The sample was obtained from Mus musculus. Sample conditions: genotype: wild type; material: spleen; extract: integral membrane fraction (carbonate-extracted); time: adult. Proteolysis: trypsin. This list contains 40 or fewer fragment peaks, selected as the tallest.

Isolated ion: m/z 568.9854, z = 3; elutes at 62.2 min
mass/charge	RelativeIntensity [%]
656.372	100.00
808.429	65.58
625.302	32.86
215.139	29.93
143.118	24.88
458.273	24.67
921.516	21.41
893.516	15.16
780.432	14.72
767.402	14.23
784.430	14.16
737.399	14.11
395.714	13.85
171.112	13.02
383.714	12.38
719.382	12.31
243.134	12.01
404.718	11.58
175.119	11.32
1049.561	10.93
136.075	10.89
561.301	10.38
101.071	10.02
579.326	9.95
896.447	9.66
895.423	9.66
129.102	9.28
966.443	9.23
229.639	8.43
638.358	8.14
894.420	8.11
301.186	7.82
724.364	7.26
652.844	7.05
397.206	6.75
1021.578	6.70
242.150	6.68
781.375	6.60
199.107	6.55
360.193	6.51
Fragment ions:
  175.119 y1
  458.273 y4
  229.639 y4++
  656.372 y6
  784.430 y7
  579.326 b5
  737.399 b7
  808.429 b8
  404.718 b8++
  921.516 b9
  1049.561 b10
  638.358 y6-H2O
  767.402 y7-NH3
  383.714 y7-H2O++
  719.382 b7-H2O
  360.193 b7-H2O++
  395.714 b8-H2O++
  780.432 a8
  893.516 a9
  1021.578 a10
  143.118 internal VA-CO
  171.112 internal VA
  199.107 internal PT
  242.150 internal IQ
  397.206 internal PEVA
  101.071 immonium Q
Hits:
* RPPEVASAIQPTPVSR, very likely
Modified residues: none
Chemical formula: C74H125N23O23
Monoisotopic mass: 1703.9319 Da
Cleavages seen: 7 of 15
Source protein: Pro-interleukin-16 (Il16, O54824)
Residues: 805-820
Precursor neutral mass: 1703.934 Da
Order not fixed by the main ion series: R1-V5, A6-S7, P11-T12, P13-S15